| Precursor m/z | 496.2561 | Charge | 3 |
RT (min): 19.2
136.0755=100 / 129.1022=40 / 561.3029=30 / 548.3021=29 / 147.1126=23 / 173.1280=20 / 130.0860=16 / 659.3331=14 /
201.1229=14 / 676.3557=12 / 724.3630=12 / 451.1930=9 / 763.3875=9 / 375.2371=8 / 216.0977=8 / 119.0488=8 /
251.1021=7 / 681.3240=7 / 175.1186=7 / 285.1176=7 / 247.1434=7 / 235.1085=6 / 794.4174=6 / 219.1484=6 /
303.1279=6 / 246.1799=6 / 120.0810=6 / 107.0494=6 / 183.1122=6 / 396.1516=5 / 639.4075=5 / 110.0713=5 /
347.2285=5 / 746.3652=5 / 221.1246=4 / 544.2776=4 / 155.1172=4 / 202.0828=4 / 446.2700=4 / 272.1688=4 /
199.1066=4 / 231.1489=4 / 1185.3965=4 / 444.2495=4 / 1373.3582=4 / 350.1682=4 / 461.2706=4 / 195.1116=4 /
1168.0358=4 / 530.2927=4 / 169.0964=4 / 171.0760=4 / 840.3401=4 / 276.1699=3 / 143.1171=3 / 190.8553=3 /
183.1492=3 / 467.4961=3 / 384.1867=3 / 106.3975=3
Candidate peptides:
* KFVADYSQSNTVK | almost certain, 99%
Modifications: none | Calculated monoisotopic mass: 1485.7464 Da | Error: +0.1 ppm | Intensity explained: 76% | Bonds covered: 11 of 12 | Stretches of unproven order: K1-F2
Peaks accounted for: [(120.0810, "imm. F"), (129.1022, "y1-H2O"), (130.0860, "y1-NH3"), (136.0755, "imm. Y"), (147.1126, "y1"), (173.1280, "internal-TV-CO"), (183.1122, "internal-TV-H2O"), (201.1229, "internal-TV"), (202.0828, "internal-SN"), (216.0977, "internal-SQ"), (219.1484, "internal-FV-CO"), (246.1799, "y2"), (247.1434, "internal-FV"), (251.1021, "internal-YS"), (276.1699, "b2"), (285.1176, "internal-SQS-H2O"), (303.1279, "internal-SQS"), (347.2285, "y3"), (375.2371, "b3"), (444.2495, "y4-NH3"), (446.2700, "b4"), (461.2706, "y4"), (530.2927, "y5-H2O"), (544.2776, "b5-NH3"), (548.3021, "y5"), (561.3029, "b5"), (659.3331, "y6-NH3"), (676.3557, "y6"), (724.3630, "b6"), (746.3652, "y7-NH3"), (763.3875, "y7")]

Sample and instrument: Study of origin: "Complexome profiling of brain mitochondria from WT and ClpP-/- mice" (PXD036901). The sample was prepared from Mus musculus. Experimental condition: run type: fraction series; material: brain mitochondria; genotype: Clpp knockout; extract: digitonin-solubilised mitochondrial complexes. The enzyme used for digestion was trypsin. Instrument = Q Exactive; fragmentation = HCD.